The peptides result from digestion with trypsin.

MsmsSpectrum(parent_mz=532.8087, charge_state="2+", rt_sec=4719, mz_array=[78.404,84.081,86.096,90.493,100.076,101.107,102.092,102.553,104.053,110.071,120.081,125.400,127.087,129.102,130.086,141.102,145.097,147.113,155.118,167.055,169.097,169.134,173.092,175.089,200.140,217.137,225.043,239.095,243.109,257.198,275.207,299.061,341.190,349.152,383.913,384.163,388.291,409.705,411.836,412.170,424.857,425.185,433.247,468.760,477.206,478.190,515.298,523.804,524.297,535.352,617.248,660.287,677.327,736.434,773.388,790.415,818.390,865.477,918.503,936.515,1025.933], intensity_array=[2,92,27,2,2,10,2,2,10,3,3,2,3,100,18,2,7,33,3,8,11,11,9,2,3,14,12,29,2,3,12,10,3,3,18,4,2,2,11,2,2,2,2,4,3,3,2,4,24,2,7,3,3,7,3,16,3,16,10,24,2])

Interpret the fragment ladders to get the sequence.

Neutral mass 1063.603 Da (precursor m/z 532.8087, 2+).

Take water plus a proton (19.018) as the start and read the y series from the C-terminus:
y1 147.113: +128.095 = K
y2 275.207: +128.094 = K
y3 388.291: +113.084 = L/I
y? 736.434: +348.143 = an unread stretch
y? 865.477: +129.043 = E
y? 936.515: +71.038 = A
Remaining mass between the last y ion and MH+: 128.10 = K

b ions in order from the N-terminus, measured from a proton (1.007):
b2 200.140: +199.133 = perhaps A + K (order unknown)
b? 677.327: +477.187 = an unread stretch
b? 790.415: +113.088 = L/I
b? 918.503: +128.088 = K
From: last b ion; to: whole peptide (MH+ - H2O); difference: 128.10 = K

Putting the steps together: KAE<gap 348.143>LKK. This is not a full sequence. L is written for L/I.

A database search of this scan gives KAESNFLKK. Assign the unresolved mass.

SNF accounts for the 348.143 gap (calc. 348.143).
Peptide mass: 1063.603 Da (calculated).

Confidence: very strong
Fragment assignments: 84.081 (immonium K-NH3) | 86.096 (immonium L/I) | 101.107 (a1) | 120.081 (immonium F) | 129.102 (y1-H2O) | 130.086 (y1-NH3) | 147.113 (y1) | 200.140 (b2) | 257.198 (y2-H2O) | 275.207 (y2) | 349.152 (int. SNF) | 388.291 (y3) | 433.247 (y7^2) | 468.760 (y8^2) | 478.190 (int. ESNF) | 523.804 (precursor-H2O^2) | 524.297 (precursor-NH3^2) | 677.327 (b6) | 736.434 (y6) | 773.388 (b7-NH3) | 790.415 (b7) | 865.477 (y7) | 918.503 (b8) | 936.515 (y8)